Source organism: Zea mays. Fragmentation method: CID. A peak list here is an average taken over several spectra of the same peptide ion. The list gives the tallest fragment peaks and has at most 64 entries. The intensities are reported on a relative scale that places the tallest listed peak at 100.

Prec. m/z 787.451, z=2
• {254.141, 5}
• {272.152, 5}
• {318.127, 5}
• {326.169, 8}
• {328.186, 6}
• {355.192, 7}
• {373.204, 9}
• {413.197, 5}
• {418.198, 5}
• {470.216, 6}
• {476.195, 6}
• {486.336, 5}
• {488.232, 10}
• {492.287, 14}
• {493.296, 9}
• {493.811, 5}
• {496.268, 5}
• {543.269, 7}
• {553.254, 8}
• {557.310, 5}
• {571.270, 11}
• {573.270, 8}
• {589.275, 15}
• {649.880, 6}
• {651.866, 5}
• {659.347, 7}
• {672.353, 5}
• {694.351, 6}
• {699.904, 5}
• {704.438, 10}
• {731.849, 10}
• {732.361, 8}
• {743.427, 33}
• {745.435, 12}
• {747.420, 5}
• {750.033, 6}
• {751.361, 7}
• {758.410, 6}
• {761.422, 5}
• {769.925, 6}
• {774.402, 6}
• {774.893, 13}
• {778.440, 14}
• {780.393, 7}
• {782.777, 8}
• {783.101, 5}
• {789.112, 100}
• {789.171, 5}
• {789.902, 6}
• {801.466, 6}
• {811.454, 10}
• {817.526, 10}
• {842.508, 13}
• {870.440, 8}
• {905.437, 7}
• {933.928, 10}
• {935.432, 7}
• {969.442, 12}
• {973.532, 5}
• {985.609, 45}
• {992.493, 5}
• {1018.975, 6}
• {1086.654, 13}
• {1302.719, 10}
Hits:
#1 GTLTDTPAILVFVAR, 99%
Modified residues: none
Chemical formula: C72H120N18O21
Monoisotopic mass: 1572.8875 Da
Backbone bonds with an ion: 7 of 14
Stretches of unproven order: G1-L3, P7-A8, L10-V11, F12-R15
Peak annotations: y4 492.29 | y6 704.44 | y7 817.53 | y9 985.61 | y10 1086.65 | y12 1302.72 | y12^2 651.87 | b3 272.15 | b4 373.20 | b5 488.23 | b6 589.28 | b9 870.44 | y13-NH3^2 699.90 | b4-H2O 355.19 | b5-H2O 470.22 | b6-H2O 571.27 | precursor-H2O^2 778.44 | internal-TDT 318.13 | y4 isotope 493.30